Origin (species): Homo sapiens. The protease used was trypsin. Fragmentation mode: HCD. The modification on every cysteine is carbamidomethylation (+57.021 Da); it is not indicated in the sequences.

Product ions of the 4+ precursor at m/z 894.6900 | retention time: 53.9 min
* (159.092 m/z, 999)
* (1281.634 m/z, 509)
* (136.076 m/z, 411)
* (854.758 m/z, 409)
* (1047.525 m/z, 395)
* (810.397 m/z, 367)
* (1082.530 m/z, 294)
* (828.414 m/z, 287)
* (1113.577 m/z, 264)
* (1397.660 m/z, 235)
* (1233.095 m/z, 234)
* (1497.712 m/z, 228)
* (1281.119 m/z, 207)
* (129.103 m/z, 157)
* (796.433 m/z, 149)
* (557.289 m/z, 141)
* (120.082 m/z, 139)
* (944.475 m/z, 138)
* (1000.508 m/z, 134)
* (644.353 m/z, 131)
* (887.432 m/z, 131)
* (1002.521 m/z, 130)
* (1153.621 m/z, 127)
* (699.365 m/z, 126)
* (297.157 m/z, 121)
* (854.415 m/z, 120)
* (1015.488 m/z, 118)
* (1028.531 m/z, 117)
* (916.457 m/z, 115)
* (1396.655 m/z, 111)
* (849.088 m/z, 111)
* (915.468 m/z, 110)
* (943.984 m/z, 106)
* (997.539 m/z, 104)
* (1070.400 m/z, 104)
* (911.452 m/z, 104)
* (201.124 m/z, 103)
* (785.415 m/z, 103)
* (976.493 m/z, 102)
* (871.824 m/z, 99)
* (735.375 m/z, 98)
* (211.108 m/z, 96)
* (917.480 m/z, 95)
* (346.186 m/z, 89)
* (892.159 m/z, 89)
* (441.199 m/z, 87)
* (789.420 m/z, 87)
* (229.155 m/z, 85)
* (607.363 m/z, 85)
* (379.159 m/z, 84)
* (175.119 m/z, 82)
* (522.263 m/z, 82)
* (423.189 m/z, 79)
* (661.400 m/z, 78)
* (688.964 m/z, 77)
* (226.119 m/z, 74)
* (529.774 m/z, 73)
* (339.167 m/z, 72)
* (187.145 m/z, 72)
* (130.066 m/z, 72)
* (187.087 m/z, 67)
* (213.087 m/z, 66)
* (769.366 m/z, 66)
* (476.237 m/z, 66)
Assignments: imm(W) (159.092) | imm(Y) (136.076) | y9 (1047.525) | b8-H2O (810.397) | y17++ (1082.530) | b8 (828.414) | y11 M+1 (1397.660) | y12 (1497.712) | y21++ (1281.119) | b5 (557.289) | imm(F) (120.082) | y14++ (887.432) | b7 (699.365) | y7+++ (297.157) | y21+++ (854.415) | y22+++ (916.457) | y11 (1396.655) | y15++ (943.984) | internal TV (201.124) | b4-NH3 (441.199) | internal TNY (379.159) | y1 (175.119) | b3-H2O (339.167)
Hits:
1. QIDTVAAEWPAQTNYLYLTYWGTTHDLTFR picked at isotope +1 (prob. 65%)
2. QIDTVAAEWPAQ[Deamidated]TNYLYLTYWGTTHDLTFR (prob. 25%)
Protein match: Multifunctional protein CAD (CAD, P27708)
Protein positions: 902-931
Taxon: Homo sapiens